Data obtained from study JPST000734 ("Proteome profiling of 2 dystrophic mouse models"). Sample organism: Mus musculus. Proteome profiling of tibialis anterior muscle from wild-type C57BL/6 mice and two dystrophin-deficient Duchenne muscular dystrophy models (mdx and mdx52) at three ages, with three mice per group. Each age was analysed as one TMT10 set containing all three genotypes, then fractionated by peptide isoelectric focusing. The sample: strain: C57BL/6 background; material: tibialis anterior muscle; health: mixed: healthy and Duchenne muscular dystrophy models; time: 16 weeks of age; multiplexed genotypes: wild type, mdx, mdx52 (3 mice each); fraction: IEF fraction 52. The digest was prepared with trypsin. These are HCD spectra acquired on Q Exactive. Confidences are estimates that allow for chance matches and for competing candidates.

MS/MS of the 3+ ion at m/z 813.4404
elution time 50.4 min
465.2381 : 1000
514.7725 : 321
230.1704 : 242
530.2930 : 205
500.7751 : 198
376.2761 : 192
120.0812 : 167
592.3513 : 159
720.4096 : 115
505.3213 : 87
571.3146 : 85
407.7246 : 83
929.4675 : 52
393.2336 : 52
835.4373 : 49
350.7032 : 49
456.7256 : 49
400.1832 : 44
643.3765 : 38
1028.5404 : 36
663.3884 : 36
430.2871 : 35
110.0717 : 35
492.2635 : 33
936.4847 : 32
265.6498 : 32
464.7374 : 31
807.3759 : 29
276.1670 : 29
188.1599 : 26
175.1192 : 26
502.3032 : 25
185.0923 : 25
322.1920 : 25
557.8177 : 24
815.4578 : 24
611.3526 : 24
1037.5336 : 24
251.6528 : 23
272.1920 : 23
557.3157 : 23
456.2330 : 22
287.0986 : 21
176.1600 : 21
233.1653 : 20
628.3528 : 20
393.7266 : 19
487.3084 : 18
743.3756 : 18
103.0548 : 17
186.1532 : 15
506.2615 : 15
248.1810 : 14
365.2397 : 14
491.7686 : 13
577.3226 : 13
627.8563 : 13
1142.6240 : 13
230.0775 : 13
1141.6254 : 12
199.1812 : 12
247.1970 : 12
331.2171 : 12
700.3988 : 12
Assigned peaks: y_1 +K(tmt) = 376.2761, y_2 +E = 505.3213, y_3 +S = 592.3513, y_4 +A = 663.3884, y_5 +G = 720.4096, y_6 +D = 835.4373, y_7 +T = 936.4847, y_8 +T = 1037.5336, b_1 +(tmt)-Y = 393.2336, b_2 +H = 530.2930, b_2++ = 265.6498, b_3 +L = 643.3765, b_3++ = 322.1920, b_4 +G = 700.3988, b_4++ = 350.7032, b_5++ +N = 407.7246, b_6 +D = 929.4675, b_6++ = 465.2381, b_7 +V = 1028.5404, b_7++ = 514.7725, b_8 +I = 1141.6254, b_8++ = 571.3146, b_9++ +L = 627.8563, y_2-H2O = 487.3084, b_6-H2O++ = 456.2330, b_6-NH3++ = 456.7256, b_7-NH3++ = 506.2615, a_1 = 365.2397, a_2 = 502.3032, int(ND) = 230.0775, int(GND) = 287.0986, int(LGND) = 400.1832, imm H = 110.0717, imm F = 120.0812, whole tag = 230.1704, b_9++ isotope = 628.3528, b_8 isotope = 1142.6240
Ranking: {"(tmt)-YHLGNDVILFTTDGASEK(tmt)": "very strong"}
Elemental formula: C104[13C]8H174N24[15N]2O34
Monoisotopic mass: 2437.2895 Da
Matched intensity: 82%
Bonds covered: 17 of 17
Measured neutral mass: 2437.299 Da